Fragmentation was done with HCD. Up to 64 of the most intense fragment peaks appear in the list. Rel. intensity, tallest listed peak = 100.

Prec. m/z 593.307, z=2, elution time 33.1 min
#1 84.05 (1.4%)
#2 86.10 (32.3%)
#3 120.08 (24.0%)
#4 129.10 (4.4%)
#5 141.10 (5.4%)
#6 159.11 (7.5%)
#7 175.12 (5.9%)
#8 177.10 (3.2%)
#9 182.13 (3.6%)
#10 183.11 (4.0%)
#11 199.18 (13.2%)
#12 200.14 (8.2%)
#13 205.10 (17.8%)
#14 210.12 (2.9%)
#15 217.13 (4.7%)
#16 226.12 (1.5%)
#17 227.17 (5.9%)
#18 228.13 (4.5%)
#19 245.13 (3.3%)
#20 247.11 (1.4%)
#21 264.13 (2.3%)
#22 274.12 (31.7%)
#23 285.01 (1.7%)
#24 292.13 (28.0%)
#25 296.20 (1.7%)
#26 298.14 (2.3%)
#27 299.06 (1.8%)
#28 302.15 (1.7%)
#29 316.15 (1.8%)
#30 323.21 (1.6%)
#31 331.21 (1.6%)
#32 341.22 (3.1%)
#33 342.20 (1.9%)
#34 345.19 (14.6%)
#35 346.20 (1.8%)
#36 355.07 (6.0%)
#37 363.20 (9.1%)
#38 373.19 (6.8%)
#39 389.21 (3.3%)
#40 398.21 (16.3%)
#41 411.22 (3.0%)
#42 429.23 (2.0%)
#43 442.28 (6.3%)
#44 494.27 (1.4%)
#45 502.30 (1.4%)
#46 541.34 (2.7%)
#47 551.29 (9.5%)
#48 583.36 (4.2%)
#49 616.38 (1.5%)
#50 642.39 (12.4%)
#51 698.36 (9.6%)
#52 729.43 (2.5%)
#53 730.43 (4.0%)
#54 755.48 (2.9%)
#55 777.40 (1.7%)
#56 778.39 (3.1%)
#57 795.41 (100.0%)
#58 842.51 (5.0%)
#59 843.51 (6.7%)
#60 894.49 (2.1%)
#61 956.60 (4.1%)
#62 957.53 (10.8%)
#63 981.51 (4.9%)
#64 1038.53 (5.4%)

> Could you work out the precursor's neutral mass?
A neutral mass of 1184.599 Da follows from (m/z − 1.00728) × 2.

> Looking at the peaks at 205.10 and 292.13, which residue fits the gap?
Taking the difference yields 87.03, in agreement with serine (S), residue mass 87.03.

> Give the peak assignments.
y1 (175.12), y3 (331.21), y4 (494.27), y5 (551.29), y6 (698.36), y7 (795.41), y7²⁺ (398.21), y8 (894.49), y9 (981.51), y10 (1038.53), b2 (205.10), b3 (292.13), y7-NH3 (778.39), b3-H2O (274.12), b4-H2O (373.19), a2 (177.10), a3 (264.13), int PF-CO (217.13), int PF (245.13), int PFG (302.15), imm(F) (120.08)

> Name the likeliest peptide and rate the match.
FGSVPFGYGVR
Probability: 0.99

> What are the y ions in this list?
y1, y3, y4, y5, y6, y7, y8, y9 and y10.

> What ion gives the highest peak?
The signal at m/z 795.41 is annotated y7: the last 7 residues (PFGYGVR), charge 1+.

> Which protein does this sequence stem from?
Sterol 26-hydroxylase, mitochondrial (CYP27A1, Q02318), residues 464 to 474.

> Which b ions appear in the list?
b2 and b3.